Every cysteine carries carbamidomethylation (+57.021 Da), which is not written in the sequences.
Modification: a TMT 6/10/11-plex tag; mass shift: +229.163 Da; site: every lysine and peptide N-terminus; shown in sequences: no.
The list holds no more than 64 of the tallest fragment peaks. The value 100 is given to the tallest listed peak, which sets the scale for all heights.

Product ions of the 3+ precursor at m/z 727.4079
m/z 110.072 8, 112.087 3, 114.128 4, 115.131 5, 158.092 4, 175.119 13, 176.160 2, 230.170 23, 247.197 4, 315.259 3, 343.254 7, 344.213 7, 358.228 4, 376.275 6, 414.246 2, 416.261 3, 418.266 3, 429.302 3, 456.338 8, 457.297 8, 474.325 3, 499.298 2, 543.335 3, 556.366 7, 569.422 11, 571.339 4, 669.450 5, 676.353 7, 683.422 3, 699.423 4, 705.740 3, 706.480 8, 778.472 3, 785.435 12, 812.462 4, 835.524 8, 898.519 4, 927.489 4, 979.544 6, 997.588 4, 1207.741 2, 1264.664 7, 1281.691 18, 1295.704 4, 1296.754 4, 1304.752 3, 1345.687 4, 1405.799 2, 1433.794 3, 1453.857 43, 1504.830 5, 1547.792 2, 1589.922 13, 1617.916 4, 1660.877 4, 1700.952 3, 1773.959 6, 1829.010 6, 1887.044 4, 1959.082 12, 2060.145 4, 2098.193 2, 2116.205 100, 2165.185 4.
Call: LIIHEPTRDEAIM(+15.99)AGIR [firm]
Modified residues: oxidation on M13
Formula: C92[13C]4H163N26[15N]O28S
Precursor error: +1.5 ppm
Explained intensity: 39%
Backbone bonds with an ion: 11 of 16
Peak labels: 110.07 [imm H], 112.09 [imm R-NH3], 158.09 [y1-NH3], 175.12 [y1], 230.17 [cleaved tag], 315.26 [a1], 343.25 [b1], 416.26 [y4], 418.27 [b5^2], 456.34 [b2], 499.30 [y5-CH4SO], 569.42 [b3], 683.42 [y7-CH4SO], 706.48 [b4], 812.46 [y8-CH4SO], 835.52 [b5], 927.49 [y9-CH4SO], 1281.69 [y12-CH4SO], 1304.75 [b9], 1345.69 [y12], 1405.80 [a10], 1433.79 [b10], 1504.83 [b11], 1547.79 [y14-CH4SO], 1589.92 [a12], 1617.92 [b12], 1660.88 [y15-CH4SO], 1700.95 [b13-CH4SO], 1773.96 [y16-CH4SO], 1829.01 [b15-CH4SO]

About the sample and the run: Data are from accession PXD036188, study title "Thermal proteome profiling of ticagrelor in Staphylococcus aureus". The biological material was derived from Staphylococcus aureus. Recorded for this sample: tmt mix: ticagrelor doses and temperatures (2D thermal proteome profiling). Digestion of the proteins employed trypsin. Recorded on Q Exactive.